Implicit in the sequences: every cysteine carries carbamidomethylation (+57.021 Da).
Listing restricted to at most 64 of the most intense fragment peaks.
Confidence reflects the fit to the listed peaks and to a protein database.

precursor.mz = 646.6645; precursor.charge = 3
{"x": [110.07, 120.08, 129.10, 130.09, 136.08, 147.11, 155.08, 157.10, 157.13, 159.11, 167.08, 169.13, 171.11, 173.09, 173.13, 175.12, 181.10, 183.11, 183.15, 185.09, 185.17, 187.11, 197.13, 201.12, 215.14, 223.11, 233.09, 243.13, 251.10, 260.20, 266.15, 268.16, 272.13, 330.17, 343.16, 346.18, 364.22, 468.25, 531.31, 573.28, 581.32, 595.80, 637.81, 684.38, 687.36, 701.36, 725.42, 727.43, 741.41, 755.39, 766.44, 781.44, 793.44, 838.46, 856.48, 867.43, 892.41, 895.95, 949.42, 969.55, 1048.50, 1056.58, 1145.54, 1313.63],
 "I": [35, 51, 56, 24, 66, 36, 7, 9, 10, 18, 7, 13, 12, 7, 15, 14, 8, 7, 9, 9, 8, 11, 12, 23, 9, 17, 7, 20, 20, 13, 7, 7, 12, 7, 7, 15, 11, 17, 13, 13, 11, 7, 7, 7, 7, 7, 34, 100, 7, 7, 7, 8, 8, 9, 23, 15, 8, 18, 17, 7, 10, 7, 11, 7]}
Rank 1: SVIDPIPAPVGDSNVDSGAK [0.90]
Mods: none; Theoretical neutral mass: 1936.9742 Da; Mass error: -1.3 ppm; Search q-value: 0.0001; Species: Mus musculus; Order not fixed by the main ion series: S1-V2, I3-I6, P7-A8, D12-A19
What each peak is: {"y1-H2O": 129.10, "y1-NH3": 130.09, "y1": 147.11, "a2": 159.11, "y4-NH3++": 173.09, "b2": 187.11, "y2-NH3": 201.12, "internal-PAP": 266.15, "internal-APV": 268.16, "internal-VGD": 272.13, "y12++": 573.28, "b8": 793.44, "y18-H2O++": 867.43, "y9": 892.41, "y10": 949.42, "y11": 1048.50, "y12": 1145.54, "y14": 1313.63}

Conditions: Organisms in this study: Homo sapiens and Mus musculus. The sample: strain: C57BL/6; material: cerebellum; genotype: Sacs knockout; extract: whole tissue lysate (8 M urea); method: Orbitrap Exploris 480. Proteins were subjected to digestion with trypsin. The peptide ions were fragmented by HCD.